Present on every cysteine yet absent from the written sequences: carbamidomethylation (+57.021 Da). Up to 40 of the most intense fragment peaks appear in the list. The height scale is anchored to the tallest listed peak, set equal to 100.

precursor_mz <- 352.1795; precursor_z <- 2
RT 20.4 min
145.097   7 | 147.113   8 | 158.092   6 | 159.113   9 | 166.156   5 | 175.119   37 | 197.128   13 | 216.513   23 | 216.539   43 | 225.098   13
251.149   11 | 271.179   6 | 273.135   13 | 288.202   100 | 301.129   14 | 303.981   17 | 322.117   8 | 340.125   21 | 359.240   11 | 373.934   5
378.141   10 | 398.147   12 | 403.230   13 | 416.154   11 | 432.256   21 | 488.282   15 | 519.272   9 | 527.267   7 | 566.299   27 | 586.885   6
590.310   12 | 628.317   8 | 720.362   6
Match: HYGAGAK
Assignment confidence: 55%
Neutral mass: 702.344 Da
Labelled peaks: 147.113 y1+, 403.230 y5+, 566.299 y6+, 301.129 b2+, 273.135 a2+

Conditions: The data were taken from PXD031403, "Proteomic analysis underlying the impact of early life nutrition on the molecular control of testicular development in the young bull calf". Sampled organism(s): Bos taurus. Experimental condition: material: testes parenchyma. The digest was prepared with trypsin. Setup: Q Exactive, HCD.